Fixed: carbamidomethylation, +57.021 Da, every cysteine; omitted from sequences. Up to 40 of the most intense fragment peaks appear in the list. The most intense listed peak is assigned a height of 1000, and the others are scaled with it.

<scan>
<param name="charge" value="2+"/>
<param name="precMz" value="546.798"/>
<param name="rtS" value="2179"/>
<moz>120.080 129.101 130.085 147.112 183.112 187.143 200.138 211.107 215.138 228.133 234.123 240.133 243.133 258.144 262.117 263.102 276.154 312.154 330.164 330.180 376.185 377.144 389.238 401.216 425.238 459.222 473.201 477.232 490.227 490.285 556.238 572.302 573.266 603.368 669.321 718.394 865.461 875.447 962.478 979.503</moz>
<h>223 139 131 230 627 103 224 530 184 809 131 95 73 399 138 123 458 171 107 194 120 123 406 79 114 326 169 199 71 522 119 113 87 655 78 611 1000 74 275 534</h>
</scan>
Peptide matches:
1. LNFDLTIEK (confident, 99%)
Calculated monoisotopic mass: 1091.5863 Da; Explained intensity: 82%; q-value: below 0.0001; Protein's organism: Flavobacterium johnsoniae; Measured neutral mass: 1091.581 Da; Stretches of unproven order: none
Identified fragments: 120.080 = immonium F, 129.101 = y1-H2O+, 130.085 = y1-NH3+, 147.112 = y1+, 187.143 = LT-CO internal, 200.138 = a2+, 211.107 = b2-NH3+, 215.138 = LT internal, 228.133 = b2+, 234.123 = NF-CO internal, 243.133 = IE internal, 258.144 = y2-H2O+, 262.117 = NF internal, 263.102 = FD internal, 276.154 = y2+, 312.154 = DLT-H2O internal, 330.164 = DLT internal, 376.185 = FDL internal, 377.144 = NFD internal, 389.238 = y3+, 473.201 = b4-NH3+, 477.232 = FDLT internal, 490.227 = b4+, 490.285 = y4+, 603.368 = y5+, 718.394 = y6+, 865.461 = y7+, 962.478 = y8-NH3+, 979.503 = y8+

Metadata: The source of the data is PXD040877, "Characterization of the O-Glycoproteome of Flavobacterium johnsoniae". The sample comes from Flavobacterium johnsoniae UW101. The sample: strain: UW101; material: soluble fraction; extract: SDS-PAGE gel bands, trypsin digest. Digestion protease: trypsin. Tandem mass spectra were obtained on Orbitrap Fusion Lumos.